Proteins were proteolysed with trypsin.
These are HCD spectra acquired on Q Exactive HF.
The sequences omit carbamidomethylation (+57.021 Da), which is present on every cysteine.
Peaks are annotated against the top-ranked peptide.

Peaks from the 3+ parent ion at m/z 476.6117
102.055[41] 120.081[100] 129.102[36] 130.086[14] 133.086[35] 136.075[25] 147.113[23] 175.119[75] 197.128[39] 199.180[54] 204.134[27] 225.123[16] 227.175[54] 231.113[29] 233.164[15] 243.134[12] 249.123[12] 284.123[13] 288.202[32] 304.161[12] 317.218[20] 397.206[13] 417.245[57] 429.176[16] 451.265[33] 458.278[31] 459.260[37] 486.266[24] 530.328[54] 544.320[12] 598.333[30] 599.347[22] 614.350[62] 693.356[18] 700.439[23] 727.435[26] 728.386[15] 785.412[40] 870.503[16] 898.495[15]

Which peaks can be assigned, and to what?
175.119 y1, 304.161 y2, 417.245 y3, 530.328 y4, 700.439 y6, 486.266 b4, 599.347 b5, 728.386 b6, 785.412 b7, 898.495 b8, 870.503 a8, 102.055 Imm-E

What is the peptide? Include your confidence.
LRSELEGLILER (secure, 99%)

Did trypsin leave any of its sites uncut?
1 skipped, after R2.

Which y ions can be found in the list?
y1, y2, y3, y4 and y6.

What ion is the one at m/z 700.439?
The ion y6 gives the peak at m/z 700.439; it corresponds to the last 6 residues (GLILER), charge 1+.

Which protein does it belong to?
Centrosomal protein of 162 kDa (Cep162, Q6ZQ06), residues 1179 to 1190.